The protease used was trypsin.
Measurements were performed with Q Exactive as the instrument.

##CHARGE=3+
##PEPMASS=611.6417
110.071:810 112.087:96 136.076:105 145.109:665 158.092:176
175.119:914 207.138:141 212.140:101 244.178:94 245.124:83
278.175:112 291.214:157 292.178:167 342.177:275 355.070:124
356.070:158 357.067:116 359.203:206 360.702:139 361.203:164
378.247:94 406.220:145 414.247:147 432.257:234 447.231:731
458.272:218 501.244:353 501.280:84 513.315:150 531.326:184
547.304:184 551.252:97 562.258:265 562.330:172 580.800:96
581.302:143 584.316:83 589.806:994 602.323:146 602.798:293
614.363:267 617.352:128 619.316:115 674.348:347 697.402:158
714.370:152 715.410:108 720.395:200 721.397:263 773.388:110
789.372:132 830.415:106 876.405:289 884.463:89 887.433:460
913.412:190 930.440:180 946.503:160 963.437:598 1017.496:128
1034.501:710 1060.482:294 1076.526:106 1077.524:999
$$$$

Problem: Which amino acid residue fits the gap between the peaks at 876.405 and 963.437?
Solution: The gap equals 87.032 and corresponds to serine (S), which has a residue mass of 87.032.

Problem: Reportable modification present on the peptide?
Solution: Yes. Mods: an iTRAQ 4-plex tag on the N-terminus.

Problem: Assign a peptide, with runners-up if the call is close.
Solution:
1. [+144.1021]-VSTVTTHSSDSEVPSR, probability 99%

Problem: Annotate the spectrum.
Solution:
mz,ion
175.12,y1
110.07,imm. H
145.11,intact tag
963.44,y9
674.35,y6
876.41,y8
342.18,y3-NH3
614.36,b5-H2O
432.26,b3
458.27,y4
359.20,y3
531.33,b4
158.09,y1-NH3
513.32,b4-H2O
414.25,b3-H2O
789.37,y7
715.41,b6-H2O
112.09,imm. R-NH3
244.18,b1
245.12,y2-NH3

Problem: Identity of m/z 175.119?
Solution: The annotation at m/z 175.119 is y1, which stands for the last residue (R), charge 1+.

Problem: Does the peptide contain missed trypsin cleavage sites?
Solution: No, none.

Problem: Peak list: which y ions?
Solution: y1, y3, y4, y6, y7, y8 and y9.

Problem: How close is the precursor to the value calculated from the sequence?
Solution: Since the calculated m/z is 611.6417, the error works out to -0.1 ppm.